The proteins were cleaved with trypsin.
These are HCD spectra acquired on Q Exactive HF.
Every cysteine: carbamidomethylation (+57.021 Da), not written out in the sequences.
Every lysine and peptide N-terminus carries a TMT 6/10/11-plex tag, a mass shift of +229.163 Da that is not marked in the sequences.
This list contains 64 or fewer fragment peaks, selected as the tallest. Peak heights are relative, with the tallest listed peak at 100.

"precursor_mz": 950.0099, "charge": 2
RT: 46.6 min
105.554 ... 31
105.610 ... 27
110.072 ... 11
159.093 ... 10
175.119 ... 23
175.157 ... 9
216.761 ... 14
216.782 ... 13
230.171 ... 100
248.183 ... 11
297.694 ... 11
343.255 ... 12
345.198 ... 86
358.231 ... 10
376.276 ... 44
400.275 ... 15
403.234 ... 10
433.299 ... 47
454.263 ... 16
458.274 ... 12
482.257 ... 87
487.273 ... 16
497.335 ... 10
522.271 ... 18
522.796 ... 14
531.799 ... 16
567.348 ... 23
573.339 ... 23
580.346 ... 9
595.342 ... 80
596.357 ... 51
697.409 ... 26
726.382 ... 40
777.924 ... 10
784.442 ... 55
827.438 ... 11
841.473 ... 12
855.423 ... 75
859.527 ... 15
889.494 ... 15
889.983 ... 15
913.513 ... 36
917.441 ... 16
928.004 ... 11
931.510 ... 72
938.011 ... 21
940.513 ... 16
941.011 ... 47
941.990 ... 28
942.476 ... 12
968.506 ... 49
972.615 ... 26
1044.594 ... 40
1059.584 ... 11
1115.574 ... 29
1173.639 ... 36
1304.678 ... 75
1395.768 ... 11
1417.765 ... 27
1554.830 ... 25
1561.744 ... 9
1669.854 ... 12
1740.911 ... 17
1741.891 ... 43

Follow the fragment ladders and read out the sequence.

With m/z 950.0099 and charge 2+, the precursor has a neutral mass of 1898.005 Da.

Starting from water plus a proton (19.018), the y series reads from the C-terminus:
y1 376.276: +357.258 = K(+229.16)
y2 433.299: +57.023 = G
y3 596.357: +163.058 = Y
y4 697.409: +101.052 = T
y5 784.442: +87.033 = S
y6 931.510: +147.068 = F
y7 1044.594: +113.084 = L/I
y8 1173.639: +129.045 = E
y9 1304.678: +131.039 = M
y10 1417.765: +113.087 = L/I
y11 1554.830: +137.065 = H
Taking the last y ion from MH+ leaves 344.18 = D with the terminal +229.16

Series: b; read from: N-terminus; start: a proton (1.007):
b1 345.198: +344.191 = D with the terminal +229.16
b2 482.257: +137.059 = H
b3 595.342: +113.085 = L/I
b4 726.382: +131.040 = M
b5 855.423: +129.041 = E
b6 968.506: +113.083 = L/I
b7 1115.574: +147.068 = F

With a calculated mass of 1898.001 Da, DHIMEIFSTYGK is the matched peptide. The masses do not tell L from I, so that choice is not read from the ladders.

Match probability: 0.99
Assignments: 110.072 -> imm(H); 230.171 -> whole tag; 345.198 -> b1; 376.276 -> y1; 433.299 -> y2; 454.263 -> a2; 482.257 -> b2; 522.796 -> y7++; 567.348 -> a3; 595.342 -> b3; 596.357 -> y3; 697.409 -> y4; 726.382 -> b4; 784.442 -> y5; 855.423 -> b5; 931.510 -> y6; 940.513 -> a6; 941.011 -> precursor-H2O++; 968.506 -> b6; 1044.594 -> y7; 1115.574 -> b7; 1173.639 -> y8; 1304.678 -> y9; 1417.765 -> y10; 1554.830 -> y11